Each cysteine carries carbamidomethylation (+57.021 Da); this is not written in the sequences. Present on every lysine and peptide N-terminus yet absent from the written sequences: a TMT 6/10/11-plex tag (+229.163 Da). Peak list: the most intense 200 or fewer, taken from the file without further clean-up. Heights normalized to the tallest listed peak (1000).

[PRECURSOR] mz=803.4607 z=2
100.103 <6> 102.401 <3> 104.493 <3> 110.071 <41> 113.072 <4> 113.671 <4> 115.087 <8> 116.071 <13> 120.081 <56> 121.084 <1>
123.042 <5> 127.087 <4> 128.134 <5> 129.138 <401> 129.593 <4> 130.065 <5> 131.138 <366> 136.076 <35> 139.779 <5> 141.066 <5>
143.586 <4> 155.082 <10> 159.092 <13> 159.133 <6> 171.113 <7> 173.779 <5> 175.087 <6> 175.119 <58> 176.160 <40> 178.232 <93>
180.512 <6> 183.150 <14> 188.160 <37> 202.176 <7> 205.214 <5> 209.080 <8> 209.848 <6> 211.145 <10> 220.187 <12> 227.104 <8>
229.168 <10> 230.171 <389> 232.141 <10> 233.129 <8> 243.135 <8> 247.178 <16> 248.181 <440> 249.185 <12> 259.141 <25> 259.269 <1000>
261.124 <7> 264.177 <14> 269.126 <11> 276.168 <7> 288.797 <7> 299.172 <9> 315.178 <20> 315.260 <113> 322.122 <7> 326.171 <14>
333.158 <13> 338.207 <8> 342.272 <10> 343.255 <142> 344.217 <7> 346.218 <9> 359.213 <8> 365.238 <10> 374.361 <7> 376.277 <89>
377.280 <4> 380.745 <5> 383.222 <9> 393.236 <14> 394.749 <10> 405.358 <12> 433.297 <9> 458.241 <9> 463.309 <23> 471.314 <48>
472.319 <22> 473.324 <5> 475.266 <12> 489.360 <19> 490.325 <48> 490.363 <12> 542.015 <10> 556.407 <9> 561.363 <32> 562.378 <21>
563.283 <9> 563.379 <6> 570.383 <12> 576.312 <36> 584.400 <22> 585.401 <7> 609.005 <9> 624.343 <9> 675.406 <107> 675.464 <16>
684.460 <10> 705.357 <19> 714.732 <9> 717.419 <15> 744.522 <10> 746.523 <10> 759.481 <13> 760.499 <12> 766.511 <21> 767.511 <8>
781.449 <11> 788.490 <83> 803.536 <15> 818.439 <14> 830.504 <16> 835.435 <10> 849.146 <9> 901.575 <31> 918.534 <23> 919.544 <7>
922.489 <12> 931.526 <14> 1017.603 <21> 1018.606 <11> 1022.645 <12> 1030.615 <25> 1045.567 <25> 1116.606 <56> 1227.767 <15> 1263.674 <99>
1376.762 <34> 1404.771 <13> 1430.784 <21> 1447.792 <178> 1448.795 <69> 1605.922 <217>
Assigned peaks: 175.119 -> y1+ +R, 276.168 -> y2+ +T, 475.266 -> y5+ +AGA, 576.312 -> y6+ +T, 705.357 -> y7+ +E, 818.439 -> y8+ +L, 931.526 -> y9+ +L, 1045.567 -> y10+ +N, 1116.606 -> y11+ +A, 1263.674 -> y12+ +F, 343.255 -> b1+ +L, 490.325 -> b2+ +F, 561.363 -> b3+ +A, 675.406 -> b4+ +N, 788.490 -> b5+ +L, 901.575 -> b6+ +L, 1030.615 -> b7+ +E, 259.141 -> y2-NH3+, 458.241 -> y5-NH3+, 315.260 -> a1+, 760.499 -> a5+, 1605.922 -> parent+, 299.172 -> internal ANL, 333.158 -> internal FAN, 120.081 -> immonium F, 230.171 -> intact tag, 128.134 -> tag reporter, 129.138 -> tag reporter, 131.138 -> tag reporter, 121.084 -> immonium F isotope
Putative peptide: LFANLLETAGATR [99%]
PTMs: only the fixed ones; Elemental formula: C69[13C]4H121N18[15N]O21; Matched intensity: 44%; Backbone bonds with an ion: 10 of 12; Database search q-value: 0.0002; Protein: Ribose-phosphate pyrophosphokinase (prs, P14193)

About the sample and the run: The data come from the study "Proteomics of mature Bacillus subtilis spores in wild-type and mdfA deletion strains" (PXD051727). Organism of origin: Bacillus subtilis PY79. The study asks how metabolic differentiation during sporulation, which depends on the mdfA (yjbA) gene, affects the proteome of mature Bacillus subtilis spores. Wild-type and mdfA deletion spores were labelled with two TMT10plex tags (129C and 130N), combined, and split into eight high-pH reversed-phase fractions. Recorded for this sample: strain: PY79; material: mature spores; extract: high pH reversed-phase peptide fraction; fraction: 8. The enzyme used for digestion was trypsin. The mass spectrometer was Orbitrap Fusion.